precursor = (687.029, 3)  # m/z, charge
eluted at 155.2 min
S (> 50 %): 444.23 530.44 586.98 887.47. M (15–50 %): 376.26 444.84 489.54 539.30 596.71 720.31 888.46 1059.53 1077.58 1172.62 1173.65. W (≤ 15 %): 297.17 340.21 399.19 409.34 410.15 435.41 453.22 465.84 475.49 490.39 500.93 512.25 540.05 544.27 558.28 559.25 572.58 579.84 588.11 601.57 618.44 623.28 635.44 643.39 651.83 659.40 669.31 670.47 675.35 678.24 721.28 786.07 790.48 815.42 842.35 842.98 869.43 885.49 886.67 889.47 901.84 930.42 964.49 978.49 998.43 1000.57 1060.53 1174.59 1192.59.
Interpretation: [+229.1629]-SC[+57.0215]DQPLEIPN[+0.9840]GEIK[+229.1629] [secure, 98%]
Calculated monoisotopic mass: 2058.0709 Da | Intensity explained: 67% | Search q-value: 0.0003 | Protein's organism: Rattus norvegicus
Explained peaks:
376.26	y1
489.54	y2
618.44	y3
675.35	y4
790.48	y5
887.47	y6
444.23	y6++
1000.57	y7
500.93	y7++
720.31	b4
930.42	b6
465.84	b6++
1059.53	b7
530.44	b7++
1172.62	b8
586.98	b8++
635.44	b9++
786.07	b12++
842.35	b13++
490.39	y2 isotope
888.46	y6 isotope
1060.53	b7 isotope
1173.65	b8 isotope

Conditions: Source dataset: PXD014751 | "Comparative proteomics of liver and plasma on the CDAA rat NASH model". The sample originates from Rattus norvegicus. Conditions of this sample: strain: Han Wistar (RjHan:WI); time: 12 weeks on diet; diet: CDAA and CSAA animals mixed in one TMT plex. Protease: trypsin. The instrument in this experiment was Orbitrap Fusion Lumos; ions were fragmented by CID. Fragment tolerance: 0.5 m/z.